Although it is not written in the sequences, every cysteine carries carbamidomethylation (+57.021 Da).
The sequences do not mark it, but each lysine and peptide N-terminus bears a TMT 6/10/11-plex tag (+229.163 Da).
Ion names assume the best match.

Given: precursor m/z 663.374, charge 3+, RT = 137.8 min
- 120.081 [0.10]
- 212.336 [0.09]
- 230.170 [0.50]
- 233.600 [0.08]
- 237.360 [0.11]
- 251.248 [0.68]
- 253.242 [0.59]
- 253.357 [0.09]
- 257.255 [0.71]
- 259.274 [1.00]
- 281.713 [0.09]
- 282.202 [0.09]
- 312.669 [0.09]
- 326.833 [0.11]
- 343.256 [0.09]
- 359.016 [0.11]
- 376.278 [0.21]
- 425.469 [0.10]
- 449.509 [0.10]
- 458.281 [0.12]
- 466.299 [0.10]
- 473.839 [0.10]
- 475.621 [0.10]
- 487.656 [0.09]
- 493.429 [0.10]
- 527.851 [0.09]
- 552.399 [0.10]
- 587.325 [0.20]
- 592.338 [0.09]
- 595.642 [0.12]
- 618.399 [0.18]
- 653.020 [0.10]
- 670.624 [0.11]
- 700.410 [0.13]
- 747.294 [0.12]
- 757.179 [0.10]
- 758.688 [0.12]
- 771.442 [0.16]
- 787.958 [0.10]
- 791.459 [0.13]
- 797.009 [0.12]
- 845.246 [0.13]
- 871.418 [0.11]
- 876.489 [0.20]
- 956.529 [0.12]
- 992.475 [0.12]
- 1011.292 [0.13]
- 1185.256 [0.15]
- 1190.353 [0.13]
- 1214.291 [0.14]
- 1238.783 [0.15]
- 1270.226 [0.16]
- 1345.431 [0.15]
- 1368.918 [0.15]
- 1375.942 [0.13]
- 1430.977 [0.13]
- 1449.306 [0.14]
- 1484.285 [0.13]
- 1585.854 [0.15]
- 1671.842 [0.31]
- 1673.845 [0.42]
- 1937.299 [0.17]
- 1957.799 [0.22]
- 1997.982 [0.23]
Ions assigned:
y1: 376.28
y3: 618.40
y5: 876.49
b1: 343.26
b2: 458.28
b3: 587.33
b4: 700.41
b5: 771.44
b7: 956.53
cleaved tag: 230.17
Suggested sequence: LDELANAREELEK [0.90]
Calculated mass: 1987.0992 Da
Intensity explained: 17%
Bonds covered: 9 of 12
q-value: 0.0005
Measured neutral mass: 1987.100 Da

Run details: The sample was prepared from Mytilus galloprovincialis. Sample conditions: run type: fraction series; material: gills; mixed conditions: control, solvent control (acetone) and TDCPP 10 µg/L at 7 and 28 days; extract: high pH reversed-phase peptide fraction; fraction: fraction 3. Digest: trypsin. Instrument for these spectra: LTQ Orbitrap Elite.